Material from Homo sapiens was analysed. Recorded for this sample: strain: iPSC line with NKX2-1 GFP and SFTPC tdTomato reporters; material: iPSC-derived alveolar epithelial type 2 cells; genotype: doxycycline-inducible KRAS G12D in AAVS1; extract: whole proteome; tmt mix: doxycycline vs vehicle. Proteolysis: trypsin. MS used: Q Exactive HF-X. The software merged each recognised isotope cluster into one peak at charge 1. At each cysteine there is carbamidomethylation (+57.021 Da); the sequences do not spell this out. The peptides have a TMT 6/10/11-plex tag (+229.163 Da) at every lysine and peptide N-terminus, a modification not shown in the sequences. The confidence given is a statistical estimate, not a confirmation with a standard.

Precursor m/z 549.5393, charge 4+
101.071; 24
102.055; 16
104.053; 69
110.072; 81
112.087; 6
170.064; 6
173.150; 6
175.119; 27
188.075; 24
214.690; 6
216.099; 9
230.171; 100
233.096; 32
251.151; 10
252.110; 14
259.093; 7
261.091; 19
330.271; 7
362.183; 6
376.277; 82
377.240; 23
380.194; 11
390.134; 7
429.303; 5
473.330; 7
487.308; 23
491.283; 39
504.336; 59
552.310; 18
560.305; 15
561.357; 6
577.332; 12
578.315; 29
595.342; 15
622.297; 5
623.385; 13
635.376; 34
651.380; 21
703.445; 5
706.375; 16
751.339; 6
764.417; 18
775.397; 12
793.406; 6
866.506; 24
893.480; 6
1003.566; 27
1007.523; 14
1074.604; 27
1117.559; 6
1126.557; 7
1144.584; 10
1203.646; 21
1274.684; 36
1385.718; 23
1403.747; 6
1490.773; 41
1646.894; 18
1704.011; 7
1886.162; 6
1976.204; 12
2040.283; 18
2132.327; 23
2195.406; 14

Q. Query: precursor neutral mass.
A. 2194.128 Da = 4 × (m/z − 1.00728).

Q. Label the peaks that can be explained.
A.
175.119  y1
703.445  y4
866.506  y5
1003.566  y6
1074.604  y7
1203.646  y8
1274.684  y9
377.240  b1
491.283  b2
578.315  b3
706.375  b4
793.406  b5
1385.718  y10-NH3
560.305  b3-H2O
775.397  b5-H2O
101.071  Q immonium
102.055  E immonium
110.072  H immonium
112.087  R-NH3 immonium
230.171  cleaved tag

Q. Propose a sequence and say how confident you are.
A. FNSQSQAEAHYKGNR (0.99)

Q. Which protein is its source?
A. Zinc finger protein 385A (ZNF385A, Q96PM9), residues 83 to 97.